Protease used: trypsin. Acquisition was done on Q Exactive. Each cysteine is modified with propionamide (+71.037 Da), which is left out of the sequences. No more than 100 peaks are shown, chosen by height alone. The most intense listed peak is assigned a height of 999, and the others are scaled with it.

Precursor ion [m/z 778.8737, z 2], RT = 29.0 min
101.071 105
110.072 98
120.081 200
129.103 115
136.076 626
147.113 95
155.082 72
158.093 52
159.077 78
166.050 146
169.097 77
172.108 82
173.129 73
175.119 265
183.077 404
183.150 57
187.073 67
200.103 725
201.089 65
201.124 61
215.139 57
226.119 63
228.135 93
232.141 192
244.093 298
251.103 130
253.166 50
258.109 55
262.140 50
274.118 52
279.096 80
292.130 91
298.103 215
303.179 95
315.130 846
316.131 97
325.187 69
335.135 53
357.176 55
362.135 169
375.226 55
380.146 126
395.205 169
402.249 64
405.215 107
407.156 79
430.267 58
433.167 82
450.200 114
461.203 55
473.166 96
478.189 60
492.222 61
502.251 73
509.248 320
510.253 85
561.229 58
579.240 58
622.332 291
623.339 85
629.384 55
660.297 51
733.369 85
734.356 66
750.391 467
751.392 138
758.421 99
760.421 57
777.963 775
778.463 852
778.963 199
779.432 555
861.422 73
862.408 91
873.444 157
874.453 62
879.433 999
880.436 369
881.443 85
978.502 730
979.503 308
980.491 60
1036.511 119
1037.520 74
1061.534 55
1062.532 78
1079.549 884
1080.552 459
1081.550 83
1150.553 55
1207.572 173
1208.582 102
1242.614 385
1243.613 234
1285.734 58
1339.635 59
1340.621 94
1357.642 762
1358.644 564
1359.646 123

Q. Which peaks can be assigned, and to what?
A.
* 175.12 = y1
* 232.14 = y2
* 395.21 = y3
* 509.25 = y4
* 622.33 = y5
* 750.39 = y6
* 879.43 = y7
* 978.50 = y8
* 1079.55 = y9
* 1242.61 = y10
* 1357.64 = y11
* 200.10 = b2
* 315.13 = b3
* 478.19 = b4
* 579.24 = b5
* 158.09 = y1-NH3
* 492.22 = y4-NH3
* 733.37 = y6-NH3
* 861.42 = y7-H2O
* 862.41 = y7-NH3
* 1061.53 = y9-H2O
* 1062.53 = y9-NH3
* 1339.64 = y11-H2O
* 1340.62 = y11-NH3
* 183.08 = b2-NH3
* 298.10 = b3-NH3
* 561.23 = b5-H2O
* 660.30 = b6-H2O
* 172.11 = a2
* 450.20 = a4
* 173.13 = int. TV-CO
* 201.12 = int. TV
* 228.14 = int. LN
* 244.09 = int. QD
* 251.10 = int. DY-CO
* 258.11 = int. EQ
* 279.10 = int. DY
* 335.14 = int. NYG
* 357.18 = int. VEQ
* 362.14 = int. DYT-H2O
* 380.15 = int. DYT
* 407.16 = int. QDY
* 101.07 = Imm-Q
* 136.08 = Imm-Y
* 316.13 = b3 iso1
* 510.25 = y4 iso1
* 623.34 = y5 iso1
* 751.39 = y6 iso1
* 880.44 = y7 iso1
* 881.44 = y7 iso2
* 979.50 = y8 iso1
* 1080.55 = y9 iso1
* 1081.55 = y9 iso2
* 1243.61 = y10 iso1
* 1358.64 = y11 iso1
* 1359.65 = y11 iso2

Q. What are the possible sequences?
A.
#1 AQDYTVEQLNYGR	99%

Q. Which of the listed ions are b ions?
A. b2, b3, b4 and b5.